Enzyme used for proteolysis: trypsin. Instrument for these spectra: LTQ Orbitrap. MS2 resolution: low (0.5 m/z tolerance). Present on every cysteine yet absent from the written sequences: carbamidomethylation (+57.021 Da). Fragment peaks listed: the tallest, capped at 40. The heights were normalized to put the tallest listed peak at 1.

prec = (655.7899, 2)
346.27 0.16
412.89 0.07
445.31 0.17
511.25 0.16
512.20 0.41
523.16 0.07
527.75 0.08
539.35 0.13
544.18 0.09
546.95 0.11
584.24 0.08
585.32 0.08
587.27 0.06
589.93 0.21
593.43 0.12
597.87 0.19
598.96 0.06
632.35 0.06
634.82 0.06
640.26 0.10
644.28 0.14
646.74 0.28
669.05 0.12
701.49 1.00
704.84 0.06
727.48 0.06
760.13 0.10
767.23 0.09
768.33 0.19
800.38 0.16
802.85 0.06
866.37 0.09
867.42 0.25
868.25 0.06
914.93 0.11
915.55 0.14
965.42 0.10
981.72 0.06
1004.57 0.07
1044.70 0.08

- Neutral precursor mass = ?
  From (m/z − 1.00728) × 2 we get 1309.565 Da.

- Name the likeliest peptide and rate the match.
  {"S(ph)VEDVGAGAVGGGR": "very high, 99%"}

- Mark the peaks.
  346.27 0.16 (y4)
412.89 0.07 (unknown)
445.31 0.17 (y5)
511.25 0.16 (b4)
512.20 0.41 (b5-H3PO4)
523.16 0.07 (unknown)
527.75 0.08 (unknown)
539.35 0.13 (unknown)
544.18 0.09 (unknown)
546.95 0.11 (unknown)
584.24 0.08 (unknown)
585.32 0.08 (unknown)
587.27 0.06 (unknown)
589.93 0.21 (unknown)
593.43 0.12 (unknown)
597.87 0.19 (unknown)
598.96 0.06 (unknown)
632.35 0.06 (unknown)
634.82 0.06 (unknown)
640.26 0.10 (b7-H3PO4)
644.28 0.14 (y8)
646.74 0.28 (parent-H2O++)
669.05 0.12 (unknown)
701.49 1.00 (y9)
704.84 0.06 (unknown)
727.48 0.06 (unknown)
760.13 0.10 (unknown)
767.23 0.09 (unknown)
768.33 0.19 (b9-H3PO4)
800.38 0.16 (y10)
802.85 0.06 (unknown)
866.37 0.09 (b9)
867.42 0.25 (b10-H3PO4)
868.25 0.06 (b10-H3PO4 M+1)
914.93 0.11 (unknown)
915.55 0.14 (y11)
965.42 0.10 (b10)
981.72 0.06 (unknown)
1004.57 0.07 (b11-H2O)
1044.70 0.08 (y12)

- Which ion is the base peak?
  m/z 701.49 corresponds to y9, i.e. the last 9 residues (GAGAVGGGR), charge 1+.